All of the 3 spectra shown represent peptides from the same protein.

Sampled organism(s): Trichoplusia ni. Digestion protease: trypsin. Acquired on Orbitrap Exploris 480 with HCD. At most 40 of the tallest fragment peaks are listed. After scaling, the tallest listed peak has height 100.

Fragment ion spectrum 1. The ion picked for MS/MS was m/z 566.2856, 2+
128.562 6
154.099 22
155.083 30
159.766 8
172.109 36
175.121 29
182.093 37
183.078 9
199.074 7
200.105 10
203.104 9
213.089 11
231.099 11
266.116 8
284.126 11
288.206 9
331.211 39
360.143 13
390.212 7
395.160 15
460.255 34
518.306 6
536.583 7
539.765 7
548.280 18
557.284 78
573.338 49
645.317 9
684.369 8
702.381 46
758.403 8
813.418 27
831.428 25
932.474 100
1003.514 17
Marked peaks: 172.109 a2, 175.121 y1, 182.093 b2-H2O, 183.078 b2-NH3, 200.105 b2, 203.104 internal-TE-CO, 213.089 internal-TE-H2O, 231.099 internal-TE, 284.126 b3-NH3, 331.211 y3, 360.143 internal-TEE, 460.255 y4, 557.284 parent-H2O²⁺, 573.338 y5, 684.369 y6-H2O, 702.381 y6, 813.418 y7-H2O, 831.428 y7, 932.474 y8, 1003.514 y9
Best candidate: QATEELEGVR
Reliability: secure

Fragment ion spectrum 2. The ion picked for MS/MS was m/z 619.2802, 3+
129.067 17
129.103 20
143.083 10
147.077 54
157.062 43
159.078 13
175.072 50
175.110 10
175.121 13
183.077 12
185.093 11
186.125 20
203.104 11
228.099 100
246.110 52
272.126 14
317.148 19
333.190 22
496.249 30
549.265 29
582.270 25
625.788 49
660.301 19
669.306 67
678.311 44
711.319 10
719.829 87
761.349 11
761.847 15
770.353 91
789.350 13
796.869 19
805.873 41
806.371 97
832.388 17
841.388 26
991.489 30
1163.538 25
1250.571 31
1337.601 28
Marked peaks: 143.083 internal-AA, 147.077 a2, 157.062 b2-H2O, 159.078 internal-SA, 175.072 b2, 175.110 internal-TT-CO, 175.121 y1, 185.093 internal-TT-H2O, 186.125 internal-GK, 203.104 internal-TT, 228.099 b3-H2O, 246.110 b3, 317.148 b4, 333.190 y3, 496.249 y9²⁺, 549.265 y5, 582.270 y11²⁺, 625.788 y12²⁺, 660.301 y6-H2O, 669.306 y13²⁺, 678.311 y6, 711.319 y14-NH3²⁺, 719.829 y14²⁺, 761.349 y15-H2O²⁺, 761.847 y15-NH3²⁺, 770.353 y15²⁺, 789.350 y7-NH3, 796.869 y16-H2O²⁺, 805.873 y16²⁺, 806.371 y7, 832.388 y17-H2O²⁺, 841.388 y17²⁺, 991.489 y9, 1163.538 y11, 1250.571 y12, 1337.601 y13
Best candidate: SSAATTSSGDGKQESEASR
Reliability: secure

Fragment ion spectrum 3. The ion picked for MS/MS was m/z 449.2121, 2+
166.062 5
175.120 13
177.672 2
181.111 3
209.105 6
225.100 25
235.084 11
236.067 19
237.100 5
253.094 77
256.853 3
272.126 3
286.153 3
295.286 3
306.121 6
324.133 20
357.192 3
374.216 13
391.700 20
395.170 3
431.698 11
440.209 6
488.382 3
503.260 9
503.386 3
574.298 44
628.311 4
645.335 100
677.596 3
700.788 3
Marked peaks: 175.120 y1, 181.111 internal-HA-CO, 209.105 internal-HA, 225.100 a2, 235.084 b2-H2O, 253.094 b2, 272.126 internal-AAE, 286.153 y2-NH3, 306.121 b3-H2O, 324.133 b3, 357.192 y3-NH3, 374.216 y3, 391.700 y7²⁺, 395.170 b4, 440.209 parent-H2O²⁺, 503.260 y4, 574.298 y5, 628.311 y6-NH3, 645.335 y6
Best candidate: DHAAEAQR
Reliability: secure

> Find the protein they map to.
Rab GTPase-binding effector protein 1 isoform X1 (LOC113502180, A0A7E5WFD3).

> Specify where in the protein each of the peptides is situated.
SSAATTSSGDGKQESEASR (199-217), QATEELEGVR (252-261), DHAAEAQR (298-305).

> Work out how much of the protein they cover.
37 of 585 residues, which is 6%.